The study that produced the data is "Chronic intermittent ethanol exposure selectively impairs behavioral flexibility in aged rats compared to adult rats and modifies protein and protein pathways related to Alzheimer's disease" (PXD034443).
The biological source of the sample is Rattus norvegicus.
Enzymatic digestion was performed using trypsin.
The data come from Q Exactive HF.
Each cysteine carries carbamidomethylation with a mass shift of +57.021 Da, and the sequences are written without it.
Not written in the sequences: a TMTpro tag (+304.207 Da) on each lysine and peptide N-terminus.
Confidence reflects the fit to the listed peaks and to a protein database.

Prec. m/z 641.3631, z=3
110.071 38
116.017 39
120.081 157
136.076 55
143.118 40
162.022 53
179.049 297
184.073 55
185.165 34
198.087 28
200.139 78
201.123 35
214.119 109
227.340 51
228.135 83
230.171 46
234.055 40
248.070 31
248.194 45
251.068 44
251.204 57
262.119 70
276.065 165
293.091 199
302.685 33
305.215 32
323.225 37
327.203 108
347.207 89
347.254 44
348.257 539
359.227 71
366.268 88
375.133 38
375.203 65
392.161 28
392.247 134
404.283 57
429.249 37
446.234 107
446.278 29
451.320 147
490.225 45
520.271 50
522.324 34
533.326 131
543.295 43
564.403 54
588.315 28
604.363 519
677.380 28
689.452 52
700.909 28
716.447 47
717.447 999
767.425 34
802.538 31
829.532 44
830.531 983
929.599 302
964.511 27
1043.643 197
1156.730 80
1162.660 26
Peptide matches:
1) VEAILVNIFGGIVNC, firm, 99%
Mods: only the fixed ones
Elemental formula: C81[13C]7H145N19[15N]2O24S
Theoretical neutral mass: 1921.0668 Da
Mass error: +0.4 ppm
Bonds covered: 11 of 14
From protein: Succinate--CoA ligase [GDP-forming] subunit beta, mitochondrial (Suclg2, A0A8I6AHY6)
Taxon: Rattus norvegicus
Measured neutral mass: 1921.067 Da
Cleavage: one end was not made by the enzyme
Order not fixed by the main ion series: F9-I12
What each peak is: 179.049 is y1, 293.091 is y2, 392.161 is y3, 404.283 is b1, 533.326 is b2, 604.363 is b3, 717.447 is b4, 830.531 is b5, 929.599 is b6, 1043.643 is b7, 1156.730 is b8, 276.065 is y2-NH3, 375.133 is y3-NH3, 689.452 is a4, 802.538 is a5, 200.139 is int NI-CO, 214.119 is int VN, 228.135 is int NI, 262.119 is int FGG, 327.203 is int LVN, 375.203 is int NIF, 120.081 is Imm-F, 305.215 is intact tag